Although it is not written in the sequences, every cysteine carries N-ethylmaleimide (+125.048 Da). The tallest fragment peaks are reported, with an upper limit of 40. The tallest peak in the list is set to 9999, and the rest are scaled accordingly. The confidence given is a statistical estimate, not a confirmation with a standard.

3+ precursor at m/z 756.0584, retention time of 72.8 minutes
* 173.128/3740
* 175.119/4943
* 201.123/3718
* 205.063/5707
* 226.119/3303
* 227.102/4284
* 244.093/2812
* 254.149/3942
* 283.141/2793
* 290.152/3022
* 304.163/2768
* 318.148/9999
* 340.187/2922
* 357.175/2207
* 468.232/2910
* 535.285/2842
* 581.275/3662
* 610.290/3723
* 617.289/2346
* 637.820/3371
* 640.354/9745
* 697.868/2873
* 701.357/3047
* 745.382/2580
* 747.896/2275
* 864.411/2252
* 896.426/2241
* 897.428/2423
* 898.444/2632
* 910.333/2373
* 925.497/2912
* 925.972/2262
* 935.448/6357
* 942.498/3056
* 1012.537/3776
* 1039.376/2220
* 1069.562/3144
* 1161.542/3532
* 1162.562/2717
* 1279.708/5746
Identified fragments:
ion	m/z
y1 +R	175.119
y2 +E	304.163
y5 +SPE	617.289
y6 +K	745.382
y9 +PGI	1012.537
y10 +G	1069.562
y10++	535.285
y12 +PL	1279.708
y12++	640.354
y13++ +D	697.868
y17++	925.497
b2 +M[+15.9949]G	205.063
b3 +L	318.148
b3-CH4SO	254.149
a3	290.152
internal PE	227.102
internal DQ	244.093
internal DQL	357.175
Match: M[+15.9949]GLVDQLVDPLGPGIKSPEER
Chance of being right: 0.90
Calculated monoisotopic mass: 2265.1675 Da; Precursor error: -6.2 ppm; Matched intensity: 53%; Bond coverage: 11 of 20; Precursor neutral mass: 2265.153 Da; Stretches of unproven order: M1-G2, D5-V8, P10-L11, P13-I15, S17-E19

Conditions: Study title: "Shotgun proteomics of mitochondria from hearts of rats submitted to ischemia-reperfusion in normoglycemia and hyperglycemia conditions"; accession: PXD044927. The sample comes from Rattus norvegicus. Sample details: material: cardiac mitochondria; treatment: ex vivo ischemia-reperfusion; medium: hyperglycemic Krebs-Henseleit buffer. The enzyme used for digestion was trypsin. Measured on Q Exactive HF.